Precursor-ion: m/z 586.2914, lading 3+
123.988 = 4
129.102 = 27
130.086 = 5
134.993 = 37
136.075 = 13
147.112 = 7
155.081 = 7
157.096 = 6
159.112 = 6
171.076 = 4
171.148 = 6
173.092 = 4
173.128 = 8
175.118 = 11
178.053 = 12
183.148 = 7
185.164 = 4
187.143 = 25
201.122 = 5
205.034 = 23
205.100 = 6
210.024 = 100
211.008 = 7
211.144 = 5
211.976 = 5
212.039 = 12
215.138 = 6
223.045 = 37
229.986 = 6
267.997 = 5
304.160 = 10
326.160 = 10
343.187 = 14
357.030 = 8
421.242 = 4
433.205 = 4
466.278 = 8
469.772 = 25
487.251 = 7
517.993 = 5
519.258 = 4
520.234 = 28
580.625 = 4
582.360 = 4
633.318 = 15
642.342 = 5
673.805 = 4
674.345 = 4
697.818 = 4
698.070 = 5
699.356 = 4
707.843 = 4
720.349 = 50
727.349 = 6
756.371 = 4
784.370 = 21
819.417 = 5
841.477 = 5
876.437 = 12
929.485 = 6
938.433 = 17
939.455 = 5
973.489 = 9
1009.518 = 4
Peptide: WRPGTEGPGVSISEER
Estimated confidence: 99%
PTMs: none; Calculated monoisotopic mass: 1755.8540 Da; Share of listed intensity explained: 32%; Backbone bonds with an ion: 11 of 15; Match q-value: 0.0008; From protein: Probable ATP-dependent RNA helicase DHX35 (DHX35, Q9H5Z1); Location: 11-26; Species: Homo sapiens
Identified fragments: y1 = 175.118 | y2 = 304.160 | y3 = 433.205 | y4 = 520.234 | y5 = 633.318 | y6 = 720.349 | y7 = 819.417 | y8 = 876.437 | y9 = 973.489 | y9^2 = 487.251 | y14^2 = 707.843 | b2 = 343.187 | b6 = 727.349 | b7 = 784.370 | b9 = 938.433 | b10^2 = 519.258 | b2-NH3 = 326.160 | a6 = 699.356 | a7 = 756.371

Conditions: The study's record names Homo sapiens and Mus musculus. Proteolysis: trypsin. The instrument was Q Exactive.